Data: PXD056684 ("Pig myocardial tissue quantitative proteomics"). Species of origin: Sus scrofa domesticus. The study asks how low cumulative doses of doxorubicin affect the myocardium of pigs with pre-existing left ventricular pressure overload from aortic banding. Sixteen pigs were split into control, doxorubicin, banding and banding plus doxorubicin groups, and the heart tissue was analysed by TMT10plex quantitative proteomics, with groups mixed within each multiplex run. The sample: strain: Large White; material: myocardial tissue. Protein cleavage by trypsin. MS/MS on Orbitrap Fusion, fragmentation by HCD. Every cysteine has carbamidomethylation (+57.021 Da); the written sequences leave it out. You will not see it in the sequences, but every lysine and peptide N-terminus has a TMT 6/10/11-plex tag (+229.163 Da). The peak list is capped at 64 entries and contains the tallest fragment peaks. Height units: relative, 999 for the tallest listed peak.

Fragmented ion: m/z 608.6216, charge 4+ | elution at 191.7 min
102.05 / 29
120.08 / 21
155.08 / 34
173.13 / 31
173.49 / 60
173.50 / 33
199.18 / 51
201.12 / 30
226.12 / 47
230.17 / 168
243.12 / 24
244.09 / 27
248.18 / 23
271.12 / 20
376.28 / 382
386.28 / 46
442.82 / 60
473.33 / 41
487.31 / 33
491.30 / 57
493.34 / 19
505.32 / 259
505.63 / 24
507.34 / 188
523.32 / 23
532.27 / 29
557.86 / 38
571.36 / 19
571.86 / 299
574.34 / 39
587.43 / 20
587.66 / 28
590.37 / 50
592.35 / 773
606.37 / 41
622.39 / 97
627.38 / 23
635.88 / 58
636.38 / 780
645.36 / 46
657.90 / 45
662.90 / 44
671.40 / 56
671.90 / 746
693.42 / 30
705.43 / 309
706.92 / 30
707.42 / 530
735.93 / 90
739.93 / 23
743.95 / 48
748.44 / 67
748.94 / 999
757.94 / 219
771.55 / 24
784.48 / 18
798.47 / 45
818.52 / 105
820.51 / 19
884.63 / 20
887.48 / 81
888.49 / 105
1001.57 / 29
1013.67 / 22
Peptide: KLALEEEAATVLISEK
Reliability: very strong
PTMs: only the fixed ones
Calculated mass: 2430.4554 Da
Matched intensity: 80%
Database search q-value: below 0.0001
Order taken from the database: L2-A3
Fragment assignments:
102.05 / 29 Imm-E
120.08 / 21 ?
155.08 / 34 ?
173.13 / 31 int TV-CO
173.49 / 60 ?
173.50 / 33 ?
199.18 / 51 ?
201.12 / 30 int TV
226.12 / 47 ?
230.17 / 168 whole tag
243.12 / 24 ?
244.09 / 27 ?
248.18 / 23 ?
271.12 / 20 ?
376.28 / 382 y1
386.28 / 46 b3++
442.82 / 60 b4++
473.33 / 41 ?
487.31 / 33 y2-H2O
491.30 / 57 ?
493.34 / 19 ?
505.32 / 259 y2
505.63 / 24 ?
507.34 / 188 b5++
523.32 / 23 ?
532.27 / 29 ?
557.86 / 38 ?
571.36 / 19 ?
571.86 / 299 b6++
574.34 / 39 y3-H2O
587.43 / 20 b1
587.66 / 28 ?
590.37 / 50 ?
592.35 / 773 y3
606.37 / 41 ?
622.39 / 97 ?
627.38 / 23 b7-H2O++
635.88 / 58 ?
636.38 / 780 b7++
645.36 / 46 ?
657.90 / 45 ?
662.90 / 44 b8-H2O++
671.40 / 56 ?
671.90 / 746 b8++
693.42 / 30 ?
705.43 / 309 y4
706.92 / 30 ?
707.42 / 530 b9++
735.93 / 90 ?
739.93 / 23 ?
743.95 / 48 ?
748.44 / 67 ?
748.94 / 999 b10-H2O++
757.94 / 219 b10++
771.55 / 24 b3
784.48 / 18 ?
798.47 / 45 b11-H2O++
818.52 / 105 y5
820.51 / 19 ?
884.63 / 20 b4
887.48 / 81 ?
888.49 / 105 ?
1001.57 / 29 ?
1013.67 / 22 b5